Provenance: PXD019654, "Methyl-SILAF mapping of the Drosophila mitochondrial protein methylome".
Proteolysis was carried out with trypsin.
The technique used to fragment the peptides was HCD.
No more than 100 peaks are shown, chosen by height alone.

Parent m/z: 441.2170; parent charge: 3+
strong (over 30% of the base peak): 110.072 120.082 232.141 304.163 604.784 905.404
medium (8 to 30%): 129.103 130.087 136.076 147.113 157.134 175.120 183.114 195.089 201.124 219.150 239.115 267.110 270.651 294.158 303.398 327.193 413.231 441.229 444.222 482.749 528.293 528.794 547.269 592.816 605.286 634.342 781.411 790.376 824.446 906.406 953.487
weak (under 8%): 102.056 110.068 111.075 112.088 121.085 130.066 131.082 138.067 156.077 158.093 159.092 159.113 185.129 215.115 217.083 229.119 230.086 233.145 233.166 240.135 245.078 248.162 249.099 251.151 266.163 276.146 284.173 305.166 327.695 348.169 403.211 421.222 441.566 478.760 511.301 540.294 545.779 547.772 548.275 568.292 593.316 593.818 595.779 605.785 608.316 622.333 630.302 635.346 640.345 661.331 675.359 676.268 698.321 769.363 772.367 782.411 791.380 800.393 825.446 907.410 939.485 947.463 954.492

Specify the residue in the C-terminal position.
Arginine, R.

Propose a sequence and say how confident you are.
LDEFLREDER
P(correct): 0.90
Not ruled out: none

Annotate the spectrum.
102.056 -> imm E | 112.088 -> imm R-NH3 | 120.082 -> imm F | 121.085 -> imm F isotope | 158.093 -> y1-NH3 | 175.120 -> y1 | 201.124 -> a2 | 229.119 -> b2 | 304.163 -> y2 | 305.166 -> y2 isotope | 482.749 -> y7 2+ | 547.269 -> y8 2+ | 547.772 -> y8 2+ isotope | 548.275 -> y8 2+ 2nd isotope | 595.779 -> y9-H2O 2+ | 604.784 -> y9 2+ | 605.286 -> y9 2+ isotope | 605.785 -> y9 2+ 2nd isotope | 800.393 -> y6-NH3 | 947.463 -> y7-NH3

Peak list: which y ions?
y1, y2, y7, y8 and y9.